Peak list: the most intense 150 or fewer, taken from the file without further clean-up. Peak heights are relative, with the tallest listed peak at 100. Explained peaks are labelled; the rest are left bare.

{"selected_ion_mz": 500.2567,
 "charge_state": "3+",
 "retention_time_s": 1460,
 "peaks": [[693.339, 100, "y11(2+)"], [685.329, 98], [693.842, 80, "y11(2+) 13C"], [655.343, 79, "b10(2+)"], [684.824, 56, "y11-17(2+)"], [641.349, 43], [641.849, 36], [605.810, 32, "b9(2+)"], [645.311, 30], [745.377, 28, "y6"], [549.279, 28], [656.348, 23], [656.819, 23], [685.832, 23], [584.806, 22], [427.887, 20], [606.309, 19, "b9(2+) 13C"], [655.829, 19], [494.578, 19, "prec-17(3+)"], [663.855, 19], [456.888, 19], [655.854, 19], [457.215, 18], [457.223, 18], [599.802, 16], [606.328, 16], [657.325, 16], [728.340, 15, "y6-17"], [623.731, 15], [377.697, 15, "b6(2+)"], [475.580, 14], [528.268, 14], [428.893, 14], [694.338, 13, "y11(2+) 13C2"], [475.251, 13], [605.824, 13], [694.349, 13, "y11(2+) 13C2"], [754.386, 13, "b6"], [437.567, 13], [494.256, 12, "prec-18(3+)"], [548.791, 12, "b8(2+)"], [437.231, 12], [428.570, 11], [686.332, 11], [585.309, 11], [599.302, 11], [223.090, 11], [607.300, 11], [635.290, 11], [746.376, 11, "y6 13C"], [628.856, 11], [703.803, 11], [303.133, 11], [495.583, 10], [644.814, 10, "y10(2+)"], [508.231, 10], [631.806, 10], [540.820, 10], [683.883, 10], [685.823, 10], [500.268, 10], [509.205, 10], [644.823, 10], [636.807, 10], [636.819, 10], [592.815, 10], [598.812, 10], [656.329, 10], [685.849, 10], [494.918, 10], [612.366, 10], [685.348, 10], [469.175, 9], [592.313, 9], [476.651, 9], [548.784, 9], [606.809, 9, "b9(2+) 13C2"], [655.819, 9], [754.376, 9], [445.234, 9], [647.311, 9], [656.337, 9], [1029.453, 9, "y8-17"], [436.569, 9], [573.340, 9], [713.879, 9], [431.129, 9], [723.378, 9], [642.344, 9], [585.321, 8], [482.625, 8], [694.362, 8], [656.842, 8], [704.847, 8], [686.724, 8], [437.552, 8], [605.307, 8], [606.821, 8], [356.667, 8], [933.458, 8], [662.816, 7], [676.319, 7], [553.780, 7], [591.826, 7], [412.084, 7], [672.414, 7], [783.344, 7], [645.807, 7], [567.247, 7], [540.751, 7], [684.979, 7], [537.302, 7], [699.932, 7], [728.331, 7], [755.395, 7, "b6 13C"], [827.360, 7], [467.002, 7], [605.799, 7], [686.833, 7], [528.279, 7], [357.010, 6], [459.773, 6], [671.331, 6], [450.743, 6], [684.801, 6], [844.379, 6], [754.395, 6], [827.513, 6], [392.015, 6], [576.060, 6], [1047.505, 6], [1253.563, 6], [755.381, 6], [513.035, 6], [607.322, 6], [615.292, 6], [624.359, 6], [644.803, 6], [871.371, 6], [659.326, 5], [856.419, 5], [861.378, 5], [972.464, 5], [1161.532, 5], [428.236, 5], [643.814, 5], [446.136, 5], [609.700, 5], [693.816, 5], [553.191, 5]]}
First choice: LPKNWDWRNVNG (confidence 0.99)
Mods: none
Precursor mass error: +0.4 ppm
From protein: Cathepsin Z (Ctsz, Q9WUU7)
Location: 64-75
Neutral mass: 1497.748 Da
Residues the ladder does not order: K3-D6, W7-R8, N11-G12

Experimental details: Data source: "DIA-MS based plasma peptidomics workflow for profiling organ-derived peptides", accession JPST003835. Sample source (organism): Mus musculus. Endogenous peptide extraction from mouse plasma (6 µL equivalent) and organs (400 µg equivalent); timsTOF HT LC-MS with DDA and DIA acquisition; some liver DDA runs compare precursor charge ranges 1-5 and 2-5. The experiment did not involve protease digestion of the sample. Measured on timsTOF HT.